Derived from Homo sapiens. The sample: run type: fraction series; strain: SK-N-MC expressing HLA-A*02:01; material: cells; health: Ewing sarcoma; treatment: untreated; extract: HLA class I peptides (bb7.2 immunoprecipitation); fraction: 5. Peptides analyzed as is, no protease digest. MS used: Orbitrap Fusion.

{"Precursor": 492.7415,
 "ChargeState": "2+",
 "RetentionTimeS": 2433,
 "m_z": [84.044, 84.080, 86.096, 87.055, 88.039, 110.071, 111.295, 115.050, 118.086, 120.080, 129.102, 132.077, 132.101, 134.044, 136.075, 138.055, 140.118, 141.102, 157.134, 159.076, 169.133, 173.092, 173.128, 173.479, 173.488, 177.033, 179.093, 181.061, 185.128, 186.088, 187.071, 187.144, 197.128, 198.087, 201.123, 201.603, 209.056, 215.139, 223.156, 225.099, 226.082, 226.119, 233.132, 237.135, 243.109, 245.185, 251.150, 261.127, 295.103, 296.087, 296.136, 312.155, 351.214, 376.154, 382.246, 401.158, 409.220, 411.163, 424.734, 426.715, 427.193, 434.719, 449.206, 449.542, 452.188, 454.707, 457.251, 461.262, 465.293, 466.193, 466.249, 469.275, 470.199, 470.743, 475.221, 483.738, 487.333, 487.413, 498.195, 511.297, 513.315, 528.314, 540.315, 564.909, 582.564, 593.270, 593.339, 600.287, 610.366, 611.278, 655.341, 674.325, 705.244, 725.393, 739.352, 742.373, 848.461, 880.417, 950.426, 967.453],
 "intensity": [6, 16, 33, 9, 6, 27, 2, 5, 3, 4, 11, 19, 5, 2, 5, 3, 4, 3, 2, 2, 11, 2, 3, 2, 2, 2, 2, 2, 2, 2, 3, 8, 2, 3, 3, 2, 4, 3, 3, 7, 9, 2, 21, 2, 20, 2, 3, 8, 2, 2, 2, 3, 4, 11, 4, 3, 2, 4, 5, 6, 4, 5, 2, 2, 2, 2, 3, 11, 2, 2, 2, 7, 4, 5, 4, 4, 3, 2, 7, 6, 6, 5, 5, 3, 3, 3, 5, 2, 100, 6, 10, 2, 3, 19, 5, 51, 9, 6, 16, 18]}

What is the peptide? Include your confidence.
NQSDASHLL (prob. 0.99)

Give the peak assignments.
y7 = 742.373, imm. L/I = 86.096, imm. H = 110.071, b2 = 243.109, y6 = 655.341, b2-17 = 226.082, a1 = 87.055, y4 = 469.275, b5-18 = 498.195, b2-18 = 225.099, imm. Q-17 = 84.044, imm. D = 88.039, y8-18(2+) = 426.715, y1 = 132.101, y5 = 540.315, prec-18(2+) = 483.738, b8(2+) = 427.193, y3 = 382.246, int. DASH = 411.163, y2 = 245.185, int. ASH = 296.136, int. ASHL = 409.220
Probable co-eluting peptide: M(+15.99)IDPPRAAV (2+, m/z 493.26): y1 = 118.086, b2 = 261.127, b3 = 376.154, y5 = 513.315, y6 = 610.366, y7 = 725.393